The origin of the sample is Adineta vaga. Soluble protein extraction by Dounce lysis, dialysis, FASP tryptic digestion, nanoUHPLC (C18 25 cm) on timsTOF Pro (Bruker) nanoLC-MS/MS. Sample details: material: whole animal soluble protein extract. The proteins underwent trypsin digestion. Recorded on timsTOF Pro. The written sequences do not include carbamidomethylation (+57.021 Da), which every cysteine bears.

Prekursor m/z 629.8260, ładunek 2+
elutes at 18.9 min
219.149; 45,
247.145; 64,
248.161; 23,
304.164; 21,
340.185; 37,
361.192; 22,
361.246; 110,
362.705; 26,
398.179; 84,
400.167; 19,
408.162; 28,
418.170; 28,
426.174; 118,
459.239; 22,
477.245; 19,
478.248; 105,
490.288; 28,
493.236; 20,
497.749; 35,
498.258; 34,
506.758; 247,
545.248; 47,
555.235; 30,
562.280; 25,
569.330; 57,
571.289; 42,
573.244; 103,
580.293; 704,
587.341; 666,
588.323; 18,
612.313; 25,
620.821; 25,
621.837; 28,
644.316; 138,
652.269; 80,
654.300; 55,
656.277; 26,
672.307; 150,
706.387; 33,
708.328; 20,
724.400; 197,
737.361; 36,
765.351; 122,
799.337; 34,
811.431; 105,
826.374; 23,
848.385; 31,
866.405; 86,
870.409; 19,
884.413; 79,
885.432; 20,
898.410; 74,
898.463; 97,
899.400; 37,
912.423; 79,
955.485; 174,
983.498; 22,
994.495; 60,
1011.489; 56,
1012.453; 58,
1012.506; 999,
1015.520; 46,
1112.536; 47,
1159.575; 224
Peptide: VFGGSSHPELTK (99%)
Mods: none
Mass error: +1.7 ppm
Explained intensity: 77%
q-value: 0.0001
Measured neutral mass: 1257.637 Da
Peaks accounted for: a2 at 219.149; b2 at 247.145; y2 at 248.161; b3 at 304.164; int(PEL) at 340.185; b4 at 361.192; y3 at 361.246; y6++ at 362.705; int(HPEL) at 477.245; y9++ at 478.248; y4 at 490.288; y10-H2O++ at 497.749; y10++ at 506.758; y5-H2O at 569.330; y11-H2O++ at 571.289; y11++ at 580.293; y5 at 587.341; prec-H2O++ at 620.821; a7 at 644.316; b7-H2O at 654.300; b7 at 672.307; y6-H2O at 706.387; y6 at 724.400; y7 at 811.431; a9 at 870.409; b9 at 898.410; y8 at 898.463; y9 at 955.485; a10 at 983.498; y10-H2O at 994.495; b10 at 1011.489; y10 at 1012.506; b11 at 1112.536; y11 at 1159.575